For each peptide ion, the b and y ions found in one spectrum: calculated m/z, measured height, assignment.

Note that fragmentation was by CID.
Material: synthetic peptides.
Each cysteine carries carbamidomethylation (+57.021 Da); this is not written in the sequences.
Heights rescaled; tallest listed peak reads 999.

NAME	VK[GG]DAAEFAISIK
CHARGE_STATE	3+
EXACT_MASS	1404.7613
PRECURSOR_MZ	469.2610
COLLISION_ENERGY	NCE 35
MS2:
147.113/50 = y(1)
229.124/10 = b(3)^2+
230.660/20 = y(4)^2+
260.197/50 = y(2)
264.642/10 = b(4)^2+
266.179/50 = y(5)^2+
300.161/170 = b(5)^2+
339.713/739 = y(6)^2+
342.214/80 = b(2)
347.229/779 = y(3)
364.682/639 = b(6)^2+
404.234/150 = y(7)^2+
438.217/739 = b(7)^2+
439.753/30 = y(8)^2+
457.241/80 = b(3)
460.313/909 = y(4)
473.735/130 = b(8)^2+
528.278/90 = b(4)
530.277/180 = b(9)^2+
531.350/999 = y(5)
532.785/260 = y(10)^2+
573.793/150 = b(10)^2+
599.315/529 = b(5)
653.854/20 = y(11)^2+
678.419/779 = y(6)
728.357/769 = b(6)
807.461/120 = y(7)
875.426/80 = b(7)
946.463/50 = b(8)

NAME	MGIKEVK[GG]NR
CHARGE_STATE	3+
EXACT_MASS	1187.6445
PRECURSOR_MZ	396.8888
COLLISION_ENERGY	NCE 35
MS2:
175.119/10 = y(1)
189.069/60 = b(2)
266.154/30 = y(3)^2+
289.162/110 = y(2)
302.153/20 = b(3)
315.688/80 = y(4)^2+
329.683/10 = b(6)^2+
444.257/300 = y(6)^2+
450.752/70 = b(7)^2+
500.799/619 = y(7)^2+
529.309/999 = y(8)^2+
531.300/60 = y(3)
559.291/20 = b(5)
630.368/20 = y(4)
658.359/20 = b(6)
759.411/30 = y(5)

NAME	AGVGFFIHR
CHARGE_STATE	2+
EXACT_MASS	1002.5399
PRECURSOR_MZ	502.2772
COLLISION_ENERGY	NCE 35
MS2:
175.119/170 = y(1)
228.134/60 = b(3)
285.156/80 = b(4)
286.669/60 = y(4)^2+
312.178/410 = y(2)
360.203/80 = y(5)^2+
388.714/999 = y(6)^2+
425.262/400 = y(3)
432.224/150 = b(5)
438.248/799 = y(7)^2+
466.759/410 = y(8)^2+
572.330/889 = y(4)
579.293/90 = b(6)
692.377/50 = b(7)
719.399/380 = y(5)
776.420/759 = y(6)
829.436/260 = b(8)
875.489/20 = y(7)

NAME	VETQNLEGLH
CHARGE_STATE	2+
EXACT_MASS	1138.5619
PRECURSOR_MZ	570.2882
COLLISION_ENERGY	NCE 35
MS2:
229.118/250 = b(2)
269.161/20 = y(2)
326.182/240 = y(3)
330.166/70 = b(3)
405.709/30 = y(7)^2+
455.225/340 = y(4)
456.233/639 = y(8)^2+
458.225/40 = b(4)
520.754/60 = y(9)^2+
682.352/390 = y(6)
685.352/100 = b(6)
810.410/150 = y(7)
814.394/110 = b(7)
871.416/10 = b(8)
911.458/999 = y(8)
984.500/90 = b(9)
1040.501/30 = y(9)

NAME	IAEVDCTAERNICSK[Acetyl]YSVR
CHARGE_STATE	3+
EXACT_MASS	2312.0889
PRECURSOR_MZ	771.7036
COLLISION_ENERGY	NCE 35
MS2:
274.187/40 = y(2)
314.171/70 = b(3)
361.219/90 = y(3)
391.214/20 = y(6)^2+
413.239/80 = b(4)
471.229/110 = y(7)^2+
524.283/250 = y(4)
527.771/60 = y(8)^2+
528.266/60 = b(5)
573.266/70 = b(10)^2+
584.793/70 = y(9)^2+
630.288/350 = b(11)^2+
662.843/120 = y(10)^2+
686.830/400 = b(12)^2+
688.297/90 = b(6)
694.388/90 = y(5)
727.364/120 = y(11)^2+
762.883/440 = y(12)^2+
781.420/210 = y(6)
789.345/20 = b(7)
810.361/20 = b(14)^2+
813.407/90 = y(13)^2+
860.382/20 = b(8)
893.422/260 = y(14)^2+
895.414/130 = b(15)^2+
941.451/559 = y(7)
950.936/859 = y(15)^2+
976.946/150 = b(16)^2+
989.424/50 = b(9)
1000.470/320 = y(16)^2+
1020.462/40 = b(17)^2+
1054.535/30 = y(8)
1064.991/999 = y(17)^2+
1069.996/80 = b(18)^2+
1100.510/340 = y(18)^2+
1145.526/20 = b(10)
1168.578/20 = y(9)
1259.568/30 = b(11)
1372.653/40 = b(12)
1532.683/10 = b(13)

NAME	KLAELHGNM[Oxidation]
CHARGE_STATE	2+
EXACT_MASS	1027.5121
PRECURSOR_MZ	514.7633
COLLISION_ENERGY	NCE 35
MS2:
166.053/176 = y(1)
242.186/147 = b(2)
280.096/118 = y(2)
313.223/59 = b(3)
337.118/382 = y(3)
432.240/588 = b(8)^2+
442.266/323 = b(4)
450.716/88 = y(8)^2+
474.177/999 = y(4)
555.350/353 = b(5)
587.261/470 = y(5)
692.409/970 = b(6)
716.303/206 = y(6)
749.430/176 = b(7)
787.340/970 = y(7)
863.473/294 = b(8)
900.424/852 = y(8)

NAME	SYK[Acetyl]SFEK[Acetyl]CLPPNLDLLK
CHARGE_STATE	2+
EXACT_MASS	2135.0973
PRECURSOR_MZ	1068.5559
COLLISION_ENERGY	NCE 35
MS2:
421.208/20 = b(3)
488.308/30 = y(4)
601.392/20 = y(5)
784.351/20 = b(6)
812.488/40 = y(7)
909.540/999 = y(8)
938.961/10 = b(15)^2+
943.508/60 = y(15)^2+
954.457/30 = b(7)
995.503/20 = b(16)^2+
1022.624/100 = y(9)
1025.040/50 = y(16)^2+
1114.487/50 = b(8)
1182.655/120 = y(10)
1227.571/370 = b(9)
1324.624/20 = b(10)
1352.761/80 = y(11)
1481.803/60 = y(12)
1535.720/10 = b(12)
1628.872/20 = y(13)
1648.804/30 = b(13)
1715.904/50 = y(14)
1763.831/10 = b(14)
1876.915/20 = b(15)
1989.999/20 = b(16)

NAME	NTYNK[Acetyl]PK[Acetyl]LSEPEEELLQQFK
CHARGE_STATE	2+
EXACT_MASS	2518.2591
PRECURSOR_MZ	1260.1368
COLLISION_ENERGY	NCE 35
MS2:
379.161/30 = b(3)
422.240/110 = y(3)
493.204/60 = b(4)
550.298/170 = y(4)
630.317/40 = b(10)^2+
630.827/20 = y(10)^2+
663.310/749 = b(5)
743.365/60 = b(12)^2+
760.362/80 = b(6)
776.466/250 = y(6)
795.406/40 = y(13)^2+
807.886/60 = b(13)^2+
872.407/40 = b(14)^2+
880.459/60 = y(14)^2+
905.509/160 = y(7)
928.949/509 = b(15)^2+
930.468/500 = b(7)
985.491/30 = b(16)^2+
1014.038/190 = y(16)^2+
1034.552/220 = y(8)
1043.552/390 = b(8)
1049.521/40 = b(17)^2+
1071.060/60 = y(17)^2+
1113.550/400 = b(18)^2+
1130.584/490 = b(9)
1152.592/60 = y(18)^2+
1163.594/20 = y(9)
1187.084/140 = b(19)^2+
1203.115/110 = y(19)^2+
1356.679/30 = b(11)
1389.690/400 = y(11)
1476.722/819 = y(12)
1589.806/300 = y(13)
1614.765/50 = b(13)
1743.807/30 = b(14)
1759.911/30 = y(14)
1856.964/999 = y(15)
1969.975/60 = b(16)

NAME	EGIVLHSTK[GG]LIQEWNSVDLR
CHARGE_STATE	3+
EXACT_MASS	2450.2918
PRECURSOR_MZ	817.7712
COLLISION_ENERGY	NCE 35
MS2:
288.203/529 = y(2)
295.169/10 = y(5)^2+
300.155/70 = b(3)
368.703/30 = b(7)^2+
399.224/80 = b(4)
403.230/200 = y(3)
419.227/50 = b(8)^2+
445.230/60 = y(7)^2+
502.298/120 = y(4)
512.308/70 = b(5)
540.296/70 = b(9)^2+
573.781/100 = y(9)^2+
589.330/380 = y(5)
596.838/220 = b(10)^2+
630.323/360 = y(10)^2+
649.367/130 = b(6)
653.380/400 = b(11)^2+
686.865/100 = y(11)^2+
703.373/619 = y(6)
717.409/340 = b(12)^2+
736.399/90 = b(7)
781.930/290 = b(13)^2+
807.934/20 = y(12)^2+
837.446/100 = b(8)
858.457/70 = y(13)^2+
874.970/200 = b(14)^2+
889.453/999 = y(7)
901.973/80 = y(14)^2+
931.992/190 = b(15)^2+
970.503/380 = y(15)^2+
975.508/190 = b(16)^2+
1018.495/659 = y(8)
1025.042/180 = b(17)^2+
1027.045/110 = y(16)^2+
1076.579/250 = y(17)^2+
1079.584/80 = b(9)
1082.555/549 = b(18)^2+
1133.121/40 = y(18)^2+
1139.097/200 = b(19)^2+
1146.554/689 = y(9)
1161.632/10 = y(19)^2+
1192.668/130 = b(10)
1259.638/100 = y(10)
1305.753/130 = b(11)
1372.722/30 = y(11)
1433.811/20 = b(12)
1562.854/10 = b(13)